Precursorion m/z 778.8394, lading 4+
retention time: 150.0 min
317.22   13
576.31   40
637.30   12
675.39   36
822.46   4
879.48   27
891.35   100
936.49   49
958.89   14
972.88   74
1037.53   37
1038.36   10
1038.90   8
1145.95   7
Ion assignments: 317.22 y3, 576.31 y5, 675.39 y6, 822.46 y7, 879.48 y8, 936.49 y9, 1037.53 y10, 637.30 b7, 891.35 b17(2+), 972.88 b18(2+), 1145.95 b22(2+)
ID: NSGAHAVVEGTGDHC(+57.02)C(+57.02)EYMTGGFVC(+57.02)VLGK
Reliability: fairly confident
Also possible: none found
PTMs: carbamidomethylation on C15, carbamidomethylation on C16 and carbamidomethylation on C25 | Calculated mass: 3111.3307 Da | Mass error: -0.7 ppm | Backbone bonds with an ion: 10 of 28 | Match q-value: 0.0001 | Taxon: Pseudomonas putida | Order not fixed by the main ion series: N1-V7, V8-E17, C25-V26, L27-K29

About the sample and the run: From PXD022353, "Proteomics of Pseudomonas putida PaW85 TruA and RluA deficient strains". Biological source: Pseudomonas putida KT2440. Recorded for this sample: strain: PaW85 (KT2440 isogenic); material: whole cells; genotype: truA deletion; medium: M9 glucose + casamino acids; time: mid-log phase. Proteins were digested with trypsin. MS used: LTQ Orbitrap XL.